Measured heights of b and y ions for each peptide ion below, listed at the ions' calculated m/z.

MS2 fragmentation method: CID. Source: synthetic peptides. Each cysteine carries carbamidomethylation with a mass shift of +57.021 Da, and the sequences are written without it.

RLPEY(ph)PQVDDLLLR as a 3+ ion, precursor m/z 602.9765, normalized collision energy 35
m=175.12 i=30 [y1]; m=201.15 i=20 [y3 2+]; m=248.65 i=30 [b4 2+]; m=257.69 i=20 [y4 2+]; m=270.19 i=50 [b2];
m=288.20 i=240 [y2]; m=315.20 i=10 [y5 2+]; m=367.25 i=20 [b3]; m=370.16 i=60 [b5 2+]; m=372.72 i=30 [y6 2+];
m=401.29 i=250 [y3]; m=418.69 i=40 [b6 2+]; m=422.25 i=180 [y7 2+]; m=482.72 i=350 [b7 2+]; m=486.28 i=30 [y8 2+];
m=496.29 i=130 [b4]; m=514.37 i=120 [y4]; m=532.25 i=1000 [b8 2+]; m=534.81 i=490 [y9 2+]; m=589.77 i=190 [b9 2+];
m=629.40 i=200 [y5]; m=647.28 i=120 [b10 2+]; m=656.32 i=60 [y10 2+]; m=703.82 i=340 [b11 2+]; m=720.84 i=20 [y11 2+];
m=739.32 i=550 [b5]; m=744.43 i=730 [y6]; m=760.36 i=510 [b12 2+]; m=769.37 i=40 [y12 2+]; m=816.91 i=360 [b13 2+];
m=825.91 i=40 [y13 2+]; m=836.37 i=20 [b6]; m=843.49 i=290 [y7]; m=964.43 i=240 [b7]; m=971.55 i=40 [y8];
m=1068.60 i=20 [y9]

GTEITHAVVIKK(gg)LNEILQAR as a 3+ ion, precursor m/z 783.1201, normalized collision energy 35
m=244.15 i=50 [y4 2+]; m=246.16 i=70 [y2]; m=288.12 i=100 [b3]; m=300.70 i=30 [y5 2+]; m=320.16 i=40 [b6 2+];
m=365.22 i=30 [y6 2+]; m=374.21 i=210 [y3]; m=401.20 i=70 [b4]; m=405.21 i=30 [b8 2+]; m=422.24 i=40 [y7 2+];
m=454.75 i=130 [b9 2+]; m=478.78 i=40 [y8 2+]; m=487.30 i=360 [y4]; m=502.25 i=150 [b5]; m=511.29 i=50 [b10 2+];
m=575.33 i=100 [b11 2+]; m=600.38 i=660 [y5]; m=639.31 i=180 [b6]; m=663.90 i=750 [y10 2+]; m=696.40 i=450 [b12 2+];
m=710.35 i=690 [b7]; m=720.44 i=400 [y11 2+]; m=729.43 i=470 [y6]; m=752.95 i=470 [b13 2+]; m=769.97 i=460 [y12 2+];
m=809.42 i=390 [b8]; m=809.97 i=140 [b14 2+]; m=819.51 i=480 [y13 2+]; m=843.47 i=890 [y7]; m=855.03 i=1000 [y14 2+];
m=874.49 i=230 [b15 2+]; m=908.48 i=550 [b9]; m=923.55 i=710 [y15 2+]; m=931.03 i=190 [b16 2+]; m=956.55 i=750 [y8];
m=974.08 i=780 [y16 2+]; m=987.57 i=250 [b17 2+]; m=1021.57 i=540 [b10]; m=1030.62 i=380 [y17 2+]; m=1051.60 i=260 [b18 2+];
m=1087.12 i=150 [b19 2+]; m=1095.14 i=290 [y18 2+]; m=1145.67 i=10 [y19 2+]; m=1149.66 i=130 [b11]; m=1198.69 i=360 [y9];
m=1326.79 i=110 [y10]; m=1391.80 i=20 [b12]; m=1439.87 i=40 [y11]; m=1538.94 i=20 [y12]; m=1638.01 i=20 [y13]

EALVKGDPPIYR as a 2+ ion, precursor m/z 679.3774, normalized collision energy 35
m=314.17 i=50 [b3]; m=413.24 i=50 [b4]; m=473.26 i=20 [y8 2+]; m=522.80 i=40 [y9 2+]; m=541.33 i=10 [b5];
m=579.34 i=30 [y10 2+]; m=598.36 i=10 [b6]; m=614.86 i=60 [y11 2+]; m=645.37 i=1000 [y5]; m=713.38 i=580 [b7];
m=760.40 i=20 [y6]; m=817.42 i=90 [y7]; m=945.52 i=70 [y8]; m=1044.58 i=10 [y9]

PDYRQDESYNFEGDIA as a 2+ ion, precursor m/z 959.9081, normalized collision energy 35
m=532.25 i=30 [b4]; m=634.76 i=30 [b10 2+]; m=651.30 i=40 [y6]; m=660.31 i=30 [b5]; m=708.30 i=30 [b11 2+];
m=765.34 i=50 [y7]; m=772.82 i=150 [b12 2+]; m=775.34 i=90 [b6]; m=801.33 i=40 [b13 2+]; m=853.87 i=40 [y14 2+];
m=858.84 i=1000 [b14 2+]; m=904.38 i=100 [b7]; m=911.38 i=40 [y15 2+]; m=915.38 i=390 [b15 2+]; m=928.40 i=60 [y8];
m=991.41 i=50 [b8]; m=1015.44 i=20 [y9]; m=1144.48 i=30 [y10]; m=1154.47 i=120 [b9]; m=1268.52 i=90 [b10];
m=1387.56 i=20 [y12]; m=1415.59 i=100 [b11]; m=1544.63 i=40 [b12]; m=1716.68 i=10 [b14]

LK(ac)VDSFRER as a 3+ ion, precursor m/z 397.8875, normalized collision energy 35
m=175.12 i=10 [y1]; m=284.20 i=160 [b2]; m=347.69 i=320 [y5 2+]; m=383.27 i=20 [b3]; m=405.20 i=50 [y6 2+];
m=454.73 i=1000 [y7 2+]; m=498.29 i=40 [b4]; m=509.27 i=10 [b8 2+]; m=539.79 i=400 [y8 2+]

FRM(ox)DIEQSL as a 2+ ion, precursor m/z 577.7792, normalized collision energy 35
m=219.13 i=344 [y2]; m=304.18 i=43 [b2]; m=347.19 i=129 [y3]; m=404.69 i=32 [b6 2+]; m=451.21 i=21 [b3];
m=468.72 i=290 [b7 2+]; m=476.24 i=151 [y4]; m=504.24 i=344 [y8 2+]; m=512.23 i=1000 [b8 2+]; m=566.24 i=43 [b4];
m=589.32 i=11 [y5]; m=679.32 i=548 [b5]; m=808.37 i=430 [b6]; m=851.38 i=43 [y7]; m=936.42 i=774 [b7];
m=1023.46 i=54 [b8]

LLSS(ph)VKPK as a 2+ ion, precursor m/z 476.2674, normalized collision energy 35
m=147.11 i=30 [y1]; m=227.18 i=420 [b2]; m=244.17 i=490 [y2]; m=314.21 i=800 [b3]; m=354.69 i=20 [b6 2+];
m=363.18 i=200 [y6 2+]; m=372.26 i=260 [y3]; m=403.21 i=10 [b7 2+]; m=419.73 i=170 [y7 2+]; m=471.33 i=20 [y4];
m=580.27 i=160 [b5]; m=708.37 i=230 [b6]; m=725.36 i=1000 [y6]; m=805.42 i=20 [b7]; m=838.44 i=50 [y7]

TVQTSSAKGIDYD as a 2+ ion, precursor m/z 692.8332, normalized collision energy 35
m=201.12 i=10 [b2]; m=297.11 i=130 [y2]; m=329.18 i=50 [b3]; m=355.67 i=20 [y6 2+]; m=391.19 i=10 [y7 2+];
m=402.22 i=20 [b8 2+]; m=412.14 i=170 [y3]; m=430.23 i=60 [b4]; m=430.73 i=50 [b9 2+]; m=434.71 i=20 [y8 2+];
m=478.22 i=90 [y9 2+]; m=487.27 i=80 [b10 2+]; m=517.26 i=60 [b5]; m=525.22 i=30 [y4]; m=528.75 i=70 [y10 2+];
m=544.78 i=140 [b11 2+]; m=582.24 i=110 [y5]; m=592.78 i=550 [y11 2+]; m=604.29 i=70 [b6]; m=626.31 i=1000 [b12 2+];
m=642.31 i=70 [y12 2+]; m=675.33 i=840 [b7]; m=710.34 i=110 [y6]; m=781.37 i=70 [y7]; m=803.43 i=80 [b8];
m=860.45 i=80 [b9]; m=868.40 i=160 [y8]; m=955.44 i=140 [y9]; m=973.53 i=640 [b10]; m=1056.48 i=180 [y10];
m=1088.56 i=340 [b11]; m=1184.54 i=110 [y11]

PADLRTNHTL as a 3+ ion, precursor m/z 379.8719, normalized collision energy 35
m=132.10 i=57 [y1]; m=233.15 i=143 [y2]; m=284.12 i=886 [b3]; m=370.21 i=571 [y3]; m=371.20 i=486 [y6 2+];
m=427.75 i=1000 [y7 2+]; m=453.23 i=428 [b8 2+]; m=485.26 i=229 [y8 2+]; m=503.76 i=171 [b9 2+]; m=520.78 i=200 [y9 2+];
m=585.30 i=29 [y5]